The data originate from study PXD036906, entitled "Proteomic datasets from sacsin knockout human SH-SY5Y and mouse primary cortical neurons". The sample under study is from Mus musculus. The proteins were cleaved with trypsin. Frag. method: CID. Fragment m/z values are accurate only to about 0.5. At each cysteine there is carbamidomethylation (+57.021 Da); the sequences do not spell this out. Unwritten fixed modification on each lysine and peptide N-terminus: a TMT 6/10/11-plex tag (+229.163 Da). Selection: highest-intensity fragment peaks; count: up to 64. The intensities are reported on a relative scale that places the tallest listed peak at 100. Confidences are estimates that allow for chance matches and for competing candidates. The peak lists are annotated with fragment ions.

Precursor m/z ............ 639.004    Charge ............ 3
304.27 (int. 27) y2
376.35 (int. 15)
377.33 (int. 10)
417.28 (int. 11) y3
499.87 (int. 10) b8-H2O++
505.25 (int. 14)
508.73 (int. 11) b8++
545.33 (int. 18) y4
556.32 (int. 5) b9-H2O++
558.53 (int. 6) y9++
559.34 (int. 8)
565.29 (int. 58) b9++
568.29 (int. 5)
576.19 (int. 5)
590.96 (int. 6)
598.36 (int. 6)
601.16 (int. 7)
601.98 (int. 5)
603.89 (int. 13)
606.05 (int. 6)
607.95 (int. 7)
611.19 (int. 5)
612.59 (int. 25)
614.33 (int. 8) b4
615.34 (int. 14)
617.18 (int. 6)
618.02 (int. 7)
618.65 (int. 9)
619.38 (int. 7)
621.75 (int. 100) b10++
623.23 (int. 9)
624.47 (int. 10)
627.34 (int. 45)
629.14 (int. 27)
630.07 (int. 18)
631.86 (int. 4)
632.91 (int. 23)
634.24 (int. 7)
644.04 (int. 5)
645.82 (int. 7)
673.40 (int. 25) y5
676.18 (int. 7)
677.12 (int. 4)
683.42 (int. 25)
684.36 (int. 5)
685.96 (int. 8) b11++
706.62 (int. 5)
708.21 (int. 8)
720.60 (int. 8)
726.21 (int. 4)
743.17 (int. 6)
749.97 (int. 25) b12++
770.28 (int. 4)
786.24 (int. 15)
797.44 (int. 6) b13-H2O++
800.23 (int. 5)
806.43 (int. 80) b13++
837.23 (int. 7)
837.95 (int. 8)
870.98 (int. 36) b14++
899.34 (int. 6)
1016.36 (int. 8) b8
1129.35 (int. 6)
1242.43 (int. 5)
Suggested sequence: APDTEGSELLQQLER
Confidence in the match: 99%
Lower-ranked matches: -
PTMs: only the fixed ones | Elemental formula: C78[13C]4H136N21[15N]O30 | Theoretical neutral mass: 1913.9897 Da | Bonds covered: 9 of 14 | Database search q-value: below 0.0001 | Organism: Mus musculus | Measured neutral mass: 1913.990 Da